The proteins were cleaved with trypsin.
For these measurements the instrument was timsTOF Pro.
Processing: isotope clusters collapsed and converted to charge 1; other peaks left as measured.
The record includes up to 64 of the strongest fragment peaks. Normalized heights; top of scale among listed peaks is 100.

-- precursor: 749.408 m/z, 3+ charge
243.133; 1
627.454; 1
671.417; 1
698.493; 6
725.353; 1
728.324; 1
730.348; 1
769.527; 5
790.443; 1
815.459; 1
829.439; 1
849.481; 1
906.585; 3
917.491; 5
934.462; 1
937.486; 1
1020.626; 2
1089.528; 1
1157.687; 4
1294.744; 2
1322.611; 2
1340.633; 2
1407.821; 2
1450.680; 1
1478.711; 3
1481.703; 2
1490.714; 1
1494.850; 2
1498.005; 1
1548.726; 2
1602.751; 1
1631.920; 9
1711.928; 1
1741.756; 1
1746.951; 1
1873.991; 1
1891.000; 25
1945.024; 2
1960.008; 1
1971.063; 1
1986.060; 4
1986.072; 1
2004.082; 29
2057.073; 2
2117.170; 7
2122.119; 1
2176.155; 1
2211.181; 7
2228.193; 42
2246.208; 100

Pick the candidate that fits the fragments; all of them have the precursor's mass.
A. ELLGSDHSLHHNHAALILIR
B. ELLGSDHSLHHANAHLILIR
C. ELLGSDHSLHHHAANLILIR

Candidate A: ELLGSDHSLHHNHAALILIR. The number of matched b and y ions is 19 for A, 14 for B and 14 for C.

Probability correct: 0.99
Ions assigned:
2246.208,parent
2004.082,y18
1891.000,y17
1631.920,y14
2117.170,y19
698.493,y6
769.527,y7
917.491,y16++
1157.687,y10
906.585,y8
1020.626,y9
1494.850,y13
1340.633,b12
1548.726,b14
1294.744,y11
1407.821,y12
1322.611,b12-H2O
627.454,y5
243.133,b2
937.486,y17-NH3++
730.348,b13-H2O++
1986.072,y18-H2O
1746.951,y15
1089.528,b10
934.462,b9-H2O